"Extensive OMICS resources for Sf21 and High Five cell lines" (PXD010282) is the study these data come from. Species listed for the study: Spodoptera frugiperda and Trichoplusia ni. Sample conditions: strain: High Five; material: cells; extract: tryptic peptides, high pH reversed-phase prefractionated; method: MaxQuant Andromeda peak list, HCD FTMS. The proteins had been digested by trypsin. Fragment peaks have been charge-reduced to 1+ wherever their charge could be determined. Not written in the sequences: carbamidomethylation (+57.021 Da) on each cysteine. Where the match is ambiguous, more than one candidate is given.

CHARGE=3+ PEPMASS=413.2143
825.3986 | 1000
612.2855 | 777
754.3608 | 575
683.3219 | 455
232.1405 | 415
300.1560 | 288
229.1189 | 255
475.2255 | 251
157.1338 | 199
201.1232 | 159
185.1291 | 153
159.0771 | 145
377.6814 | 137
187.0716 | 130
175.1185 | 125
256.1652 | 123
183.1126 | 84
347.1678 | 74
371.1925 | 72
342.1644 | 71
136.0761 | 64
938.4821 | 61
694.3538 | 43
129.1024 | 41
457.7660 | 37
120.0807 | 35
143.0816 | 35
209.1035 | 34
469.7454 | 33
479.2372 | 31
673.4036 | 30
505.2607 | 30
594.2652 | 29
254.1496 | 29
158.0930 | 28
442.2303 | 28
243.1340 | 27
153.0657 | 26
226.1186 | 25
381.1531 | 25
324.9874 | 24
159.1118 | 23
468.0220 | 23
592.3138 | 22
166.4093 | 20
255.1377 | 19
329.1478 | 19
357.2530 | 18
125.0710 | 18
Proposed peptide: IDALAAAHQDGR
Chance of being right: 0.99
Close rivals: none
PTMs: none | Elemental formula: C51H84N18O18 | Precursor mass error: -0.0 ppm | Intensity explained: 89% | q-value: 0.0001 | Source protein: Phosphoacetylglucosamine mutase (LOC113495499, A0A7E5VP73) | Neutral mass: 1236.621 Da
Peaks accounted for: 175.1185 -> y1 | 232.1405 -> y2 | 347.1678 -> y3 | 475.2255 -> y4 | 612.2855 -> y5 | 683.3219 -> y6 | 342.1644 -> y6^2 | 754.3608 -> y7 | 377.6814 -> y7^2 | 825.3986 -> y8 | 938.4821 -> y9 | 469.7454 -> y9^2 | 505.2607 -> y10^2 | 229.1189 -> b2 | 300.1560 -> b3 | 158.0930 -> y1-17 | 201.1232 -> a2 | 143.0816 -> int AA | 157.1338 -> int AL-28 | 159.0771 -> int DA-28 | 185.1291 -> int AL | 187.0716 -> int DA | 209.1035 -> int AH | 256.1652 -> int ALA | 371.1925 -> int DALA | 381.1531 -> int HQD